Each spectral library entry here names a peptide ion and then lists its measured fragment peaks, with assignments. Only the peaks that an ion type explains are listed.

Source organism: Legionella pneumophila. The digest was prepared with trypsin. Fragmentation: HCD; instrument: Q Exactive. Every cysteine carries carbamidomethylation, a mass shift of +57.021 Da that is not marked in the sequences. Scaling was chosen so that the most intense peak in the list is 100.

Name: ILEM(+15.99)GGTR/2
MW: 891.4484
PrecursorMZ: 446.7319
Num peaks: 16
102.055 5 immonium E
104.053 16 immonium M
175.119 10 y1
199.181 100 a2
216.098 5 int GGT
227.175 34 b2
333.189 5 y3
390.190 7 y7++
390.209 37 y4
473.247 18 y5-CH4SO
537.245 34 y5
602.290 83 y6-CH4SO
648.278 9 y6-H2O
666.288 85 y6
715.374 26 y7-CH4SO
779.372 38 y7
Confidence: very strong